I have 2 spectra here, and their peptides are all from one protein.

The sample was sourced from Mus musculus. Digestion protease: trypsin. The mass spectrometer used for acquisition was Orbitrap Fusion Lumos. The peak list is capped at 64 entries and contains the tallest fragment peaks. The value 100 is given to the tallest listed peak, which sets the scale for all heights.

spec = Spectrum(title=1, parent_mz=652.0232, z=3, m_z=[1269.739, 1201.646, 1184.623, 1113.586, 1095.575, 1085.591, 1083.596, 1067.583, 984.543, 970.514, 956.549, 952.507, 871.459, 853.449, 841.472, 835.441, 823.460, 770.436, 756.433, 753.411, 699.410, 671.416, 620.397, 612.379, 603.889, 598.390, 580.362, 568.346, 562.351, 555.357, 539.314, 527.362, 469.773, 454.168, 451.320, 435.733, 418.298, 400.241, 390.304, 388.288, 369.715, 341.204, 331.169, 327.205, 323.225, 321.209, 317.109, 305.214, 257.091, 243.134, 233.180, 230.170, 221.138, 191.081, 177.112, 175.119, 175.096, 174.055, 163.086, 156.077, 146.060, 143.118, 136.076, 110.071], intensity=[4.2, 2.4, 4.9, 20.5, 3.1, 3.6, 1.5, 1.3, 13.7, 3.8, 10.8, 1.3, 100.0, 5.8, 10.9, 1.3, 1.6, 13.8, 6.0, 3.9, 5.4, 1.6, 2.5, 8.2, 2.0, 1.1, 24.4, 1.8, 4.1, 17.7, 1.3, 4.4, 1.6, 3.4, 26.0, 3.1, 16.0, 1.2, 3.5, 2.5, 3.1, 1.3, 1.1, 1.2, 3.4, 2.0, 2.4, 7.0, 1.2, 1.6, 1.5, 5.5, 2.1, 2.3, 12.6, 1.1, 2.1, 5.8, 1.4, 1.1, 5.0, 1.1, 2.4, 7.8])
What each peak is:
* 871.46 = b6
* 451.32 = y1
* 580.36 = y2
* 1113.59 = b8
* 555.36 = b2
* 418.30 = b1
* 770.44 = y3
* 984.54 = b7
* 841.47 = y4
* 956.55 = a7
* 612.38 = b3
* 110.07 = immonium H
* 305.21 = tag ion
* 756.43 = b5
* 853.45 = b6-H2O
* 699.41 = b4
* 1184.62 = b9
* 527.36 = a2
* 562.35 = y2-H2O
* 753.41 = y3-NH3
* 970.51 = y5
* 1085.59 = a8
* 390.30 = a1
* 1095.58 = b8-H2O
* 369.72 = b5-H2O^2
* 317.11 = int GSGD
* 671.42 = a4
* 823.46 = y4-H2O
* 243.13 = int LE
* 1083.60 = y6
* 952.51 = y5-H2O
* 341.20 = b4-H2O^2
Candidates, best first:
#1 [+304.2071]-LHGSGDLEAW[+3.9949]EK[+304.2071] (90%)

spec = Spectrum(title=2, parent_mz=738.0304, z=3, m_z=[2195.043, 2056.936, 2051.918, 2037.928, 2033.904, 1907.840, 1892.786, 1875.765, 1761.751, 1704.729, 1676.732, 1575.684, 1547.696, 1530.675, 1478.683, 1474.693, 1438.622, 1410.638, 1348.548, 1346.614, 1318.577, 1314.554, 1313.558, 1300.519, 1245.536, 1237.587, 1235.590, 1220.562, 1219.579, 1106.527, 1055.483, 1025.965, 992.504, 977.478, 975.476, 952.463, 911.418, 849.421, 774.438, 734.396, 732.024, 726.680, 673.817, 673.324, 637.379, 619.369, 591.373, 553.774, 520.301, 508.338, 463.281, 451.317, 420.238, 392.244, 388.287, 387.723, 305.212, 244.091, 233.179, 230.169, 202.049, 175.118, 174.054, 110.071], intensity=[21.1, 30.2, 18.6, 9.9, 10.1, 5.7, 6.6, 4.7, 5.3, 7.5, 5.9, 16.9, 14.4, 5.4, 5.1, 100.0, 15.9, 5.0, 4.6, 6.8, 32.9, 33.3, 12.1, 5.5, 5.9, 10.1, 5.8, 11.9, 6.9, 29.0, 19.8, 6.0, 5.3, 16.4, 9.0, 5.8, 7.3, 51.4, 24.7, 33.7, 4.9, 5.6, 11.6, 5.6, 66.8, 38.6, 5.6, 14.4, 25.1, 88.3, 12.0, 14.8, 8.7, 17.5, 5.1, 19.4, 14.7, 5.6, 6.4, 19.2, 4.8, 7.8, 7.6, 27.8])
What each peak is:
* 508.34 = y2
* 637.38 = y3
* 849.42 = b6
* 619.37 = b4
* 734.40 = b5
* 1106.53 = b8
* 110.07 = immonium H
* 520.30 = b3
* 774.44 = y4
* 387.72 = y4^2
* 392.24 = b1
* 1575.68 = b11
* 977.48 = b7
* 1438.62 = b10
* 451.32 = y1
* 305.21 = tag ion
* 1547.70 = a11
* 553.77 = y6^2
* 463.28 = b2
* 1220.56 = b9
* 673.82 = y8-NH3^2
* 975.48 = y5-NH3
* 1704.73 = b12
* 1346.61 = y8-NH3
* 1676.73 = a12
* 1235.59 = y7
* 673.32 = y8-H2O^2
* 591.37 = a4
* 244.09 = int DQ
* 992.50 = y5
* 1761.75 = b13
* 1478.68 = y9
* 1410.64 = a10
* 732.02 = parent-H2O^3
Candidates, best first:
#1 [+304.2071]-SAGVDDQENW[+31.9898]HEGK[+304.2071] (90%)

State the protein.
Cytosol aminopeptidase (Lap3, Q9CPY7).

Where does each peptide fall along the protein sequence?
SAGVDDQENWHEGK (105-118), LHGSGDLEAWEK (177-188).

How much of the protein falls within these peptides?
Sequence coverage is 5% (26 of 519 residues).